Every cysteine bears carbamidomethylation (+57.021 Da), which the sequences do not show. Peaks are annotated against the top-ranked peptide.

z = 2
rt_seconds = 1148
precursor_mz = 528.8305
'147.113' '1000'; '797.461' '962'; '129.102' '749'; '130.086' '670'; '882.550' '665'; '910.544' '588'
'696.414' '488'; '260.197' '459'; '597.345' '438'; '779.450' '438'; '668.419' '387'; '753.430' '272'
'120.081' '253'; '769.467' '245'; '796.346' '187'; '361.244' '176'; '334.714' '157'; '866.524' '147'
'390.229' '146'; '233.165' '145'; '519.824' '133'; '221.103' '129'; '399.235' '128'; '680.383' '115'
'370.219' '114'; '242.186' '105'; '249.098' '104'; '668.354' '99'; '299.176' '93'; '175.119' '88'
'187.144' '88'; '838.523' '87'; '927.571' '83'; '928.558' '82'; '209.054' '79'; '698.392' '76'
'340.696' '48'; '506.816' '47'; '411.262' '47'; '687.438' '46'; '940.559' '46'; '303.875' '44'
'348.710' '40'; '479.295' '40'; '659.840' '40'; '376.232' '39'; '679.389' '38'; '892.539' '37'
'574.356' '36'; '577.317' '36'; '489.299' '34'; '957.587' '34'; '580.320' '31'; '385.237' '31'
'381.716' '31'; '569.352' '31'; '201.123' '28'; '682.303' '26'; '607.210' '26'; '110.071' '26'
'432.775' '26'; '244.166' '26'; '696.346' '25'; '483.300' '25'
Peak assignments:
y1-H2O	129.102
y1-NH3	130.086
y1	147.113
VT internal	201.123
y2-H2O	242.186
y2	260.197
b5++	299.176
b6++	348.710
y3	361.244
b3	370.219
b7-H2O++	390.229
b7++	399.235
y8++	479.295
b4	483.300
prec-H2O++	519.824
a5	569.352
y5	574.356
b5-NH3	580.320
b5	597.345
a6	668.419
b6-NH3	679.389
y6	687.438
b6	696.414
a7	769.467
b7-H2O	779.450
b7	797.461
a8	882.550
b8-H2O	892.539
b8	910.544
y8-NH3	940.559
y8	957.587
Peptide: VNRLNVTLK (prob. 99%)
Modifications: none
Molecular formula: C46H85N15O13
Precursor mass error: +1.2 ppm
Explained intensity: 75%
Cleavages seen: 7 of 8
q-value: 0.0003
Protein match: Titin (TTN, Q8WZ42)
Protein positions: 13684-13692
Observed mass: 1055.646 Da

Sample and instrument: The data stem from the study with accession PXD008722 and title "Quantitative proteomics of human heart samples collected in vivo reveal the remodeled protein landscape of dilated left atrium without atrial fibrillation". The sample was obtained from Homo sapiens. Proteins were subjected to digestion with trypsin. How were the spectra acquired? On Q Exactive, using HCD.